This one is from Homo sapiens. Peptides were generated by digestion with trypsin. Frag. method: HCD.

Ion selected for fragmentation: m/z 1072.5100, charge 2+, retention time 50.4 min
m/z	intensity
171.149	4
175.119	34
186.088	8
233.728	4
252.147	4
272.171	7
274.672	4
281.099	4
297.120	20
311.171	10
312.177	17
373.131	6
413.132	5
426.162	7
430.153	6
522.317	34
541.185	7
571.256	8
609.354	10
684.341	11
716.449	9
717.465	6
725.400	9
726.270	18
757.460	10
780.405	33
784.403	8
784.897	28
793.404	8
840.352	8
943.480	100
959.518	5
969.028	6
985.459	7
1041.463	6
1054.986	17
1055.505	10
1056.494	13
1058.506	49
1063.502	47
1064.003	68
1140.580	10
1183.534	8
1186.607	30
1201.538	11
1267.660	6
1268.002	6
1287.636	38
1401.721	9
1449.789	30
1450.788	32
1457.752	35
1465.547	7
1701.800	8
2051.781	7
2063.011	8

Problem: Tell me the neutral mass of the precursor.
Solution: M = (m/z − 1.00728) × 2 = 2143.005 Da.

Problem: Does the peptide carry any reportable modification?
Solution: No.

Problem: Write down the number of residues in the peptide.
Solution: Peptide length = 19 residues.

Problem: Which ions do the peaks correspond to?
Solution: y1 175.12 | internal GQ 186.09 | b3-H2O 297.12 | y2 312.18 | b4-H2O 426.16 | y4 522.32 | b5-H2O 541.19 | y5 609.35 | b7-H2O 726.27 | y7 780.41 | y14-H2O++ 784.40 | y14-NH3++ 784.90 | y14++ 793.40 | b8-NH3 840.35 | y8 943.48 | b18++ 985.46 | y9-NH3 1041.46 | y9 1058.51 | parent-H2O++ 1063.50 | parent-NH3++ 1064.00 | b11-H2O 1183.53 | y10 1186.61 | b11 1201.54 | y11 1287.64 | y13 1457.75

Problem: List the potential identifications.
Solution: EGQEDQGLTKDYGNSPLHR
Confidence in the match: 0.99

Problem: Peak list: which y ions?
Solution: y1, y2, y4, y5, y7, y8, y9, y10, y11, y13 and y14.

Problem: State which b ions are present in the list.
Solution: b11 and b18.

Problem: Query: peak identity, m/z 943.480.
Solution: m/z 943.480 is y8: the last 8 residues (YGNSPLHR), charge 1+.

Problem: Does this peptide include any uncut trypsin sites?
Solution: 1 altogether: after K10.